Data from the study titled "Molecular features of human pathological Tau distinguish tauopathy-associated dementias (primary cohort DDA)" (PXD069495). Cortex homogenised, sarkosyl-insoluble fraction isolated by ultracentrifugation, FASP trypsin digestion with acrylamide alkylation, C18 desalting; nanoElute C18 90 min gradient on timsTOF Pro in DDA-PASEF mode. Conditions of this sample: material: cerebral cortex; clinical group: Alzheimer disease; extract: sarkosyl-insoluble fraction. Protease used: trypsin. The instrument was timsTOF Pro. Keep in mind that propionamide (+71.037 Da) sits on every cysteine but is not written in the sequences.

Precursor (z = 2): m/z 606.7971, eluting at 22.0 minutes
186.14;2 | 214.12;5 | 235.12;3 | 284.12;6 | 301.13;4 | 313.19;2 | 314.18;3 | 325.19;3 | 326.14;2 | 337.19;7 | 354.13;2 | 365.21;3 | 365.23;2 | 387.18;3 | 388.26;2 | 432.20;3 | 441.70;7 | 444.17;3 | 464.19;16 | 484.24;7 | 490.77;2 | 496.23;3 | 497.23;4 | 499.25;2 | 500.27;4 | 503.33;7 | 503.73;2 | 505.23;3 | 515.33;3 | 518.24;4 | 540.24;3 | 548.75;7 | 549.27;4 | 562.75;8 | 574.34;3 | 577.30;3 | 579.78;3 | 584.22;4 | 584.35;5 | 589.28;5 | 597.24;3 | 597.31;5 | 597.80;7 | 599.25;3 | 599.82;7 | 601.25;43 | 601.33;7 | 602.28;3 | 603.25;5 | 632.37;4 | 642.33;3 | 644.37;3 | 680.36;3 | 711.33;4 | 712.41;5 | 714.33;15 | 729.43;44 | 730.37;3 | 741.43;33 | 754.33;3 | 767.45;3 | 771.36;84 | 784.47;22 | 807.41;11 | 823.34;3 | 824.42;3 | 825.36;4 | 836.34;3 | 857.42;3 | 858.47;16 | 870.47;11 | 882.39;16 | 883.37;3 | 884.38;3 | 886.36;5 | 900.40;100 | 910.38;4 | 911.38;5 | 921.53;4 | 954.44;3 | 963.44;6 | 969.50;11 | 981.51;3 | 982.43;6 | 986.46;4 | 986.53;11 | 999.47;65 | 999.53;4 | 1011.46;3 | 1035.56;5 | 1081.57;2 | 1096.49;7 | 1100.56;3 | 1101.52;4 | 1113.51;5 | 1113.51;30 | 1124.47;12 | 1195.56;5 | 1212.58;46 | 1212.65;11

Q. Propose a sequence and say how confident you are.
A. VNVEGIHCDR, very strong

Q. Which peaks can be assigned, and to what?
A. 464.19: y3, 601.25: y4, 714.33: y5, 771.36: y6, 900.40: y7, 999.47: y8, 1113.51: y9, 214.12: b2, 313.19: b3, 499.25: b5, 584.22: y4-17, 754.33: y6-17, 882.39: y7-18, 883.37: y7-17, 441.70: y7-18^2+, 982.43: y8-17, 1096.49: y9-17, 548.75: y9-17^2+, 1212.58: precursor

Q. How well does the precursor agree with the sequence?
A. The computed m/z is 606.7931; the error is therefore +6.5 ppm.

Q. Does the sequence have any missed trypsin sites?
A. No site was missed.

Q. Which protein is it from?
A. Laminin subunit alpha-2 (LAMA2, P24043), residues 1138 to 1147.